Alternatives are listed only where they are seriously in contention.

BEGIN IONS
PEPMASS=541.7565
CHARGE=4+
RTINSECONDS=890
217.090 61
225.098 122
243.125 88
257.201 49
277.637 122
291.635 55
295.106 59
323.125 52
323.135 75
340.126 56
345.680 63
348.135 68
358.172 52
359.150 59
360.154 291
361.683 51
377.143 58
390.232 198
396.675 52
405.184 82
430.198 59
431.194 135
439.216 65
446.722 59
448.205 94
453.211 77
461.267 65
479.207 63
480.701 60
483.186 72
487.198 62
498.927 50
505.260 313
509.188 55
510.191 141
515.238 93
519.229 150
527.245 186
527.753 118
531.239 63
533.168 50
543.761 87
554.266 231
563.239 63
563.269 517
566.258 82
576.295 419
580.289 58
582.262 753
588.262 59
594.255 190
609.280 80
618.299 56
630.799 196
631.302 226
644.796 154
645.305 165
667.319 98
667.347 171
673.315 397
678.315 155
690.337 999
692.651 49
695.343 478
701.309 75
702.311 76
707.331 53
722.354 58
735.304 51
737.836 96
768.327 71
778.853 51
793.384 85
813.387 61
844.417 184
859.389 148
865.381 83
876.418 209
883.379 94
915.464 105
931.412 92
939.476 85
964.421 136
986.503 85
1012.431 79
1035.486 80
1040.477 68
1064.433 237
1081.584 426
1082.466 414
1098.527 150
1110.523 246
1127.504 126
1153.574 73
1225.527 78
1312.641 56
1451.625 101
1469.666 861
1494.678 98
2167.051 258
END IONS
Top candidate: NKDSHIPFDAYWNADDKK
Probability correct: 99%
Modifications: none; Formula: C97H138N26O31; Matched intensity: 54%; Cleavages seen: 12 of 17; Source protein: DUF3313 domain-containing protein (Amuc_2147, B2UPS7); Position in protein: 45-62; Organism: Akkermansia muciniphila; Order taken from the database: N1-D3, S4-H5, P7-F8, D16-K17
Peak assignments: int. SH (225.10) | b5^2+ (291.64) | int. DSH (340.13) | y6^2+ (345.68) | b3 (358.17) | int. PFD (360.15) | y3 (390.23) | b11^3+ (430.20) | int. PFDA (431.19) | int. DSHI (453.21) | y4 (505.26) | b9-NH3^2+ (519.23) | b9^2+ (527.75) | b10-H2O^2+ (554.27) | b10^2+ (563.27) | y5 (576.30) | b5 (582.26) | int. PFDAY (594.26) | b11^2+ (644.80) | a6 (667.35) | b17^3+ (673.32) | b6-NH3 (678.32) | y6 (690.34) | b6 (695.34) | b12^2+ (737.84) | y7-NH3 (859.39) | y7 (876.42) | b8 (939.48) | y9 (1110.52) | y10 (1225.53) | y12 (1469.67)

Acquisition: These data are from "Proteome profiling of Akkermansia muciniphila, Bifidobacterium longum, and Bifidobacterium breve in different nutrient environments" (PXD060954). Derived from Akkermansia muciniphila ATCC BAA-835. Sample details: strain: ATCC BAA-835; treatment: monoculture; medium: BHI base medium; material: cell pellet; time: 24 h. The digestion used trypsin. The experiment used timsTOF Pro as its mass spectrometer.